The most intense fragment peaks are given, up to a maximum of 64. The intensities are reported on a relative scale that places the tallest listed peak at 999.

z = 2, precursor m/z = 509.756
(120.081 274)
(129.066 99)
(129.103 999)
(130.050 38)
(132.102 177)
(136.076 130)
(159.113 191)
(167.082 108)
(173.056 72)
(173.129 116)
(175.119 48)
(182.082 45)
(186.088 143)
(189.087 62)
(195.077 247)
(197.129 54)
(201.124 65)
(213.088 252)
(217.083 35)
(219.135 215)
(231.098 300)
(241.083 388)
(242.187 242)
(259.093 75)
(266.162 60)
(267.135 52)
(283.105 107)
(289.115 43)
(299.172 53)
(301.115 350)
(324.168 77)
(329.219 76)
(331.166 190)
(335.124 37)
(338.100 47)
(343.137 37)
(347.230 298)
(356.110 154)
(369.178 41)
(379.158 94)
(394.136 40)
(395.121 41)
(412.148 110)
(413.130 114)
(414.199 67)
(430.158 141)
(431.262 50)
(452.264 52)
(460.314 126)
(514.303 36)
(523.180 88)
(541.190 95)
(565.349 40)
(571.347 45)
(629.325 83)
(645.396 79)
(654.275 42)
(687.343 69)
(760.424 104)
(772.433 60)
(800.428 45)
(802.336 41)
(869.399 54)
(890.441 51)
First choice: EEDGQLKSL
Estimated confidence: 99%
Mods: none
Elemental formula: C42H71N11O18
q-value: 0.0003
Order not fixed by the main ion series: G4-Q5
Fragment matches: 132.102 -> y1, 201.124 -> y2-H2O, 219.135 -> y2, 231.098 -> a2, 241.083 -> b2-H2O, 259.093 -> b2, 299.172 -> int GQL, 301.115 -> int DGQ, 329.219 -> y3-H2O, 347.230 -> y3, 356.110 -> b3-H2O, 413.130 -> b4-H2O, 414.199 -> int DGQL, 430.158 -> int EDGQ, 460.314 -> y4, 541.190 -> b5-H2O, 571.347 -> y5-NH3, 645.396 -> y6, 654.275 -> b6-H2O, 760.424 -> y7, 869.399 -> b8-H2O

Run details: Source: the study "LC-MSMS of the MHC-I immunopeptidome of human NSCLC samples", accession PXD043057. Sample organism: Homo sapiens. Sample conditions: material: lung tumor tissue; clinical group: non-small cell lung carcinoma; extract: MHC class I immunoprecipitation (W6/32), eluted peptides. There was no protease digestion in this experiment. MS instrument: orbitrap.